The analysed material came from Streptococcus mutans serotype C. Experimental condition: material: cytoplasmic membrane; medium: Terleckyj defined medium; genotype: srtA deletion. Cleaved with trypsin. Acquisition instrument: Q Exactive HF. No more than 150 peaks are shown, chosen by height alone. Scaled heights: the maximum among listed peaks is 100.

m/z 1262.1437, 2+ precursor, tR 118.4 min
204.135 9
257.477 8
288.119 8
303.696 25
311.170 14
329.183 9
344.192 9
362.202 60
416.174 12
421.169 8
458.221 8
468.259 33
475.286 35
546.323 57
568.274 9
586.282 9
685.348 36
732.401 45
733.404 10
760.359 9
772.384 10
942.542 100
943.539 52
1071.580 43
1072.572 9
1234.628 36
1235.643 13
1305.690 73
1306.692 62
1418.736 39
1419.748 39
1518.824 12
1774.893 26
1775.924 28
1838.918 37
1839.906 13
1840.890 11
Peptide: GLSAEQVSSM(+15.99)VIAYEPIWAIGTGK (99%)
Precursor mass error: +0.1 ppm; Intensity explained: 84%; Bond coverage: 15 of 23; From protein: Triosephosphate isomerase (tpiA, P72484); Neutral mass: 2522.273 Da
Fragment assignments: y2 204.14; SAE internal 288.12; b4-H2O 311.17; b4 329.18; y4-H2O 344.19; y4 362.20; SAEQ internal 416.17; b5 458.22; PIWA internal 468.26; y5 475.29; y6 546.32; b6-H2O 568.27; b6 586.28; b7 685.35; y7 732.40; y7 iso1 733.40; b8 772.38; y9 942.54; y9 iso1 943.54; y10 1071.58; y11 1234.63; y12 1305.69; y12 iso1 1306.69; y13 1418.74; y13 iso1 1419.75; y17 1838.92